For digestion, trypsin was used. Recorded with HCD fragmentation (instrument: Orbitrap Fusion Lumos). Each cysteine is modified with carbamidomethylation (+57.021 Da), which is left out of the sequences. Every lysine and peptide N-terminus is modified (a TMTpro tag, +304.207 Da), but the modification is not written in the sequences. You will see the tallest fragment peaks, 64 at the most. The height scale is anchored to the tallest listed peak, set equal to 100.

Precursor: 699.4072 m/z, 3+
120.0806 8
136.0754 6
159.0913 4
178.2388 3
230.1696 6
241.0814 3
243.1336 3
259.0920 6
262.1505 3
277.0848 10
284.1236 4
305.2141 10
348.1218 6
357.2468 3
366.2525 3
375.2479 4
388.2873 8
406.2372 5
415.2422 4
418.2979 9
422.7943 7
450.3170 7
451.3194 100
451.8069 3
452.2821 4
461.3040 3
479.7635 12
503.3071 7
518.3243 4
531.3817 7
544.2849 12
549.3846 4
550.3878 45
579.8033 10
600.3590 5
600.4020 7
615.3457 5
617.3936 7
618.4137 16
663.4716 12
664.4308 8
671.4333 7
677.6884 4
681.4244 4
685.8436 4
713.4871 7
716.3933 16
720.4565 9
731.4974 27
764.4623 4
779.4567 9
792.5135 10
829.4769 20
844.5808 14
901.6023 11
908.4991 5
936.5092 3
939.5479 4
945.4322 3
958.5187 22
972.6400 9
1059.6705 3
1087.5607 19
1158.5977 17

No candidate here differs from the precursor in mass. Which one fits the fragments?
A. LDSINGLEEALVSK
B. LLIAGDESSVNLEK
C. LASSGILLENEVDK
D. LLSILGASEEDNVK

D
Per candidate, the matched b and y ions number 2 for A, 3 for B, 4 for C and 13 for D.

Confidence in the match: secure
Fragment ions: 241.0814 [int(EE-18)]; 259.0920 [int(EE)]; 305.2141 [intact tag]; 418.2979 [b1]; 451.3194 [y1]; 531.3817 [b2]; 550.3878 [y2]; 600.4020 [b3-18]; 618.4137 [b3]; 664.4308 [y3]; 713.4871 [b4-18]; 731.4974 [b4]; 779.4567 [y4]; 844.5808 [b5]; 901.6023 [b6]; 908.4991 [y5]; 972.6400 [b7]; 1059.6705 [b8]